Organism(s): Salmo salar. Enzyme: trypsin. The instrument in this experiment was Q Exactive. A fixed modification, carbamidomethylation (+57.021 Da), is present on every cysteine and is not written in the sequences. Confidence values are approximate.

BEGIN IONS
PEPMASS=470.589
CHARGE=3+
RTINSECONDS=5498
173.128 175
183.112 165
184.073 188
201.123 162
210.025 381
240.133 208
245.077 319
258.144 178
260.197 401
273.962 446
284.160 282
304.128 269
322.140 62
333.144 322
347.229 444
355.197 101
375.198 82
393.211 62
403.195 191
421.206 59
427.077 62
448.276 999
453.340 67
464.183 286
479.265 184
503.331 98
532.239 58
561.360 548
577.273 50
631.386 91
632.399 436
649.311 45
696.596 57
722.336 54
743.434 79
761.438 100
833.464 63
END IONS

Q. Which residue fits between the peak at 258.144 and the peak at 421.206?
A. The spacing comes out at 163.062. That corresponds to tyrosine (Y), residue mass 163.063.

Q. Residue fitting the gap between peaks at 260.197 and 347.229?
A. The gap equals 87.032 and corresponds to serine (S), which has a residue mass of 87.032.

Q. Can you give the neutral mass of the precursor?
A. The neutral mass is 1408.745 Da, from (m/z − 1.00728) × 3.

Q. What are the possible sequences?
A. VGTYLDEAITSIK
Estimated confidence: very strong, 99%
Lower-ranked matches: nothing close

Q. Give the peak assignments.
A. {"y2": 260.197, "y3": 347.229, "y4": 448.276, "y5": 561.360, "y6": 632.399, "y7": 761.438, "b3": 258.144, "b4": 421.206, "y7-H2O": 743.434, "b3-H2O": 240.133, "b4-H2O": 403.195, "a4": 393.211, "internal SI-CO": 173.128, "internal SI-H2O": 183.112, "internal SI": 201.123, "internal DE": 245.077, "internal GTY-H2O": 304.128, "internal GTY": 322.140}

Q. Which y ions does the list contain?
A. y2, y3, y4, y5, y6 and y7.

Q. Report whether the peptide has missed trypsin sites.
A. No, none.

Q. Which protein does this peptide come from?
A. Apolipoprotein A-II (LOC106605687, A0A1S3RYP1), residues 162 to 174 (not unique: other genes encoding it, 1).

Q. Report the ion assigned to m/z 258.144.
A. The peak at m/z 258.144 is the ion b3, which here means the first 3 residues (VGT), charge 1+.